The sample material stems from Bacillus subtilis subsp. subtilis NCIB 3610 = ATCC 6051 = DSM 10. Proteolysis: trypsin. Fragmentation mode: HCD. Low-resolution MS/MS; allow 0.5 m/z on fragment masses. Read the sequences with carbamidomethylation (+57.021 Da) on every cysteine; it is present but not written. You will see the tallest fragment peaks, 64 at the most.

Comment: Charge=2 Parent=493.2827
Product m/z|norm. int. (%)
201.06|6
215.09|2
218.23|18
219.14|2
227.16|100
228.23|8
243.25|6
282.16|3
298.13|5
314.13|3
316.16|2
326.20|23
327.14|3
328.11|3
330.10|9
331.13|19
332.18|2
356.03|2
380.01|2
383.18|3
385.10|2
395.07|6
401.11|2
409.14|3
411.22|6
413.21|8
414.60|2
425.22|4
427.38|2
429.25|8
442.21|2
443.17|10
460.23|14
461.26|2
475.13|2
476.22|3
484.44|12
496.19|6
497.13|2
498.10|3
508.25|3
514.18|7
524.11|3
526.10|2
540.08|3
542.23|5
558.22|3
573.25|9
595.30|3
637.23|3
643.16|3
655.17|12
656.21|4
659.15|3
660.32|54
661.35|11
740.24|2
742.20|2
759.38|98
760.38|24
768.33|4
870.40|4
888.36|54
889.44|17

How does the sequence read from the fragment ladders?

A neutral mass of 984.551 Da follows from the precursor at m/z 493.2827 with charge 2+.

y series | from C-terminus | start H2O + H+ (19.018):
y2 218.23: +199.21 = a gap that fits A + K/Q (order open)
y3 331.13: +112.90 = L/I
y4 460.23: +129.10 = E
y5 573.25: +113.02 = L/I
y6 660.32: +87.07 = S
y7 759.38: +99.06 = V
y8 888.36: +128.98 = E
Step from the last y ion to MH+: 97.20 = P

Start at 1.007 (a proton) and follow the b series from the N-terminus:
b2 227.16: +226.15 = a gap that fits E + P, or L/I + L/I (order open)
b3 326.20: +99.04 = V
b4 413.21: +87.01 = S
b5 526.10: +112.89 = L/I
b6 655.17: +129.07 = E
b7 768.33: +113.16 = L/I
Taking water and the last b ion from MH+ leaves 199.22 = a gap that fits A + K/Q (order open)

Result: PEVSLEL<gap 199.21>, incomplete where a mass is shown. Read L as L or I.

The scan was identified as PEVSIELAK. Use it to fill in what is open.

The gap of 199.21 is AK, calculated 199.132.
Total: 984.549 Da calculated, 984.551 Da from the precursor.

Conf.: 0.99
Interpreted peaks:
m/z 218.23: y2
m/z 331.13: y3
m/z 460.23: y4
m/z 573.25: y5
m/z 660.32: y6
m/z 759.38: y7
m/z 888.36: y8
m/z 227.16: b2
m/z 326.20: b3
m/z 413.21: b4
m/z 526.10: b5
m/z 655.17: b6
m/z 768.33: b7
m/z 201.06: y2-NH3
m/z 314.13: y3-NH3
m/z 442.21: y4-H2O
m/z 443.17: y4-NH3
m/z 870.40: y8-H2O
m/z 395.07: b4-H2O
m/z 508.25: b5-H2O
m/z 637.23: b6-H2O
m/z 298.13: a3
m/z 484.44: prec-H2O(2+)
m/z 461.26: y4 isotope
m/z 656.21: b6 isotope
m/z 661.35: y6 isotope
m/z 760.38: y7 isotope
m/z 889.44: y8 isotope